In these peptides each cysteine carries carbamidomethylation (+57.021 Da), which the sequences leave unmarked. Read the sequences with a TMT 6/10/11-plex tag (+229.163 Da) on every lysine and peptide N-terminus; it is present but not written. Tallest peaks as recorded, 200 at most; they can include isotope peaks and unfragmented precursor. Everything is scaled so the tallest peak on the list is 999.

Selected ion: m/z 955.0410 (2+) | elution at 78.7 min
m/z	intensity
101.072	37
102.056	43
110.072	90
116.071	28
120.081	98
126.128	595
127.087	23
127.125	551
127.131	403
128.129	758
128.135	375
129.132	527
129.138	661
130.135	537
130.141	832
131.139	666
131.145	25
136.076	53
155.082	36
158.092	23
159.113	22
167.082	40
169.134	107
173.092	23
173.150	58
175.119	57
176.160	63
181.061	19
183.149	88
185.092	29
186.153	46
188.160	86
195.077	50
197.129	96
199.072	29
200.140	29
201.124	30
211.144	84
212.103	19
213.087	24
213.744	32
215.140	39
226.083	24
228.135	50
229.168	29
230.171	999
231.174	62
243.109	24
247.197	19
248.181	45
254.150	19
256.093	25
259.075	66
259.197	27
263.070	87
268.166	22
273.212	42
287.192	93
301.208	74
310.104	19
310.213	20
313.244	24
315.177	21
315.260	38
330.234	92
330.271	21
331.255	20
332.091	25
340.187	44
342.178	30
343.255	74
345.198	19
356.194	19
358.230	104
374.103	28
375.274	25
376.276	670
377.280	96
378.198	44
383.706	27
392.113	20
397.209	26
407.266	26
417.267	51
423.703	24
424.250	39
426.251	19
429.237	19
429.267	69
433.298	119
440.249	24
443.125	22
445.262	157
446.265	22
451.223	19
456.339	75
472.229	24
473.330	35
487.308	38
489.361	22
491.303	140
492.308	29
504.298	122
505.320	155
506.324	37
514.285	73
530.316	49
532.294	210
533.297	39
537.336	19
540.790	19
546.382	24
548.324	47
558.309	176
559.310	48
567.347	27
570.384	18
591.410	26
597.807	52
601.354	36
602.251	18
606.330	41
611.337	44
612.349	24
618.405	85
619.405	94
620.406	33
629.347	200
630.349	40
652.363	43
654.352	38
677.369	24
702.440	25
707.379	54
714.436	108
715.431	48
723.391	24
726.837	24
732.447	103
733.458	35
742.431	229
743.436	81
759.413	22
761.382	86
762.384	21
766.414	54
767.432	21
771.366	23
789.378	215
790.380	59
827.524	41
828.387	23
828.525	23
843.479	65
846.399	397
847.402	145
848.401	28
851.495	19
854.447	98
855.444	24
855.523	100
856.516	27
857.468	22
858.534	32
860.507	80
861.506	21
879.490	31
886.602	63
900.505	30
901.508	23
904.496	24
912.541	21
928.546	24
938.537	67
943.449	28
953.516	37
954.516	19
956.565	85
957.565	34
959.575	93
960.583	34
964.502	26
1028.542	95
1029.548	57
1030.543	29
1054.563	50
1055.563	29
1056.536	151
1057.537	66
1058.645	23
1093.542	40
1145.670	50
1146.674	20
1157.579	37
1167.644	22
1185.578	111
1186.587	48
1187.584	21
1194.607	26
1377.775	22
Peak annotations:
230.171 cleaved tag
130.141 reporter ion
128.129 reporter ion
376.276 y1
131.139 reporter ion
129.138 reporter ion
126.128 reporter ion
127.125 reporter ion
130.135 reporter ion
129.132 reporter ion
127.131 reporter ion
128.135 reporter ion
742.431 b6
532.294 b4
629.347 b5
445.262 b3
491.303 y2
504.298 a4
714.436 a6
358.230 b2
855.523 b7
120.081 immonium F
854.447 y5
377.280 y1+i
287.192 b1
330.234 a2
743.436 b6+i
514.285 b4-H2O
231.174 cleaved tag+i
707.379 y4
417.267 a3
1054.563 y7
611.337 b5-H2O
827.524 a7
606.330 y3
630.349 b5+i
533.297 b4+i
601.354 a5
1055.563 y7+i
492.308 y2+i
259.197 a1
131.145 reporter ion
855.444 y5+i
828.525 a7+i
1377.775 y10
1167.644 y8
446.265 b3+i
Likeliest peptide: GASSPLITVFTDDK
Reliability: 99%
Modified residues: only the fixed ones | Mass error: +3.4 ppm | Share of listed intensity explained: 59% | Backbone bonds with an ion: 12 of 13 | Precursor neutral mass: 1908.067 Da | Order taken from the database: T8-V9

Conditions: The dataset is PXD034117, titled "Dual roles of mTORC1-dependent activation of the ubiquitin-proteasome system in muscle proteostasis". The sample material stems from Mus musculus. Sample conditions: material: skeletal muscle. The proteins underwent trypsin digestion. For these measurements the instrument was Q Exactive HF.